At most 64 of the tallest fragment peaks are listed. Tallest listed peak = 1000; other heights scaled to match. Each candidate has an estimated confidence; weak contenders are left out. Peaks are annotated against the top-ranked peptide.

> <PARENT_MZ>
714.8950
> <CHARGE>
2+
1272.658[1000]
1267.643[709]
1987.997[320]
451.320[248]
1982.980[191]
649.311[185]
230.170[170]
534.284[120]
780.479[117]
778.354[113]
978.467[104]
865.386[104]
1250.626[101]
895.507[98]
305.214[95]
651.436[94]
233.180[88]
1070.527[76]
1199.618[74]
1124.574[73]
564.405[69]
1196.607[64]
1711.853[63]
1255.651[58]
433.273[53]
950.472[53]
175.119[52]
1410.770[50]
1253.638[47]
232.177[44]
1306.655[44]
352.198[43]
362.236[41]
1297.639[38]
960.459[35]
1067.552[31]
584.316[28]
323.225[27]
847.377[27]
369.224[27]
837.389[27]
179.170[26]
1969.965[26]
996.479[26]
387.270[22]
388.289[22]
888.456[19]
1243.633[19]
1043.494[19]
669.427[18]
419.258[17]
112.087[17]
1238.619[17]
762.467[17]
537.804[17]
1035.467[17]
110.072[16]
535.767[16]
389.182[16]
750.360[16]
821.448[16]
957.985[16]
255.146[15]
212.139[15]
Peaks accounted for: 451.320 (y1 +K[TMTpro]); 564.405 (y2 +L); 651.436 (y3 +S); 780.479 (y4 +E); 895.507 (y5 +D); 1067.552 (y7 +GN[Deamidated]); 362.236 (b1 +[TMTpro]-G); 419.258 (b2 +G); 534.284 (b3 +N[Deamidated]); 649.311 (b4 +D); 778.354 (b5 +E); 865.386 (b6 +S); 978.467 (b7 +L); 762.467 (y4-H2O); 847.377 (b6-H2O); 960.459 (b7-H2O); 750.360 (a5); 837.389 (a6); 950.472 (a7); 305.214 (cleaved tag)
Sequences that fit:
  [TMTpro]-GGN[Deamidated]DESLK[TMTpro]: 99%
Elemental formula: C48[13C]14H103N11[15N]4O22; Precursor mass error: +0.1 ppm; Matched intensity: 30%; Cleavages seen: 7 of 7; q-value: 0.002; Protein's organism: Python bivittatus; Precursor neutral mass: 1427.775 Da; Residues whose order the peaks leave open: none

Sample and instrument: The sample was taken from Python bivittatus. The sample: material: heart ventricle tissue; mixed: pooled feeding timepoints (TMT multiplex). Proteins were cut into peptides with trypsin. Which instrument? Q Exactive HF-X. Multiply charged fragments may be listed at their singly charged m/z, since the data were charge-deconvoluted.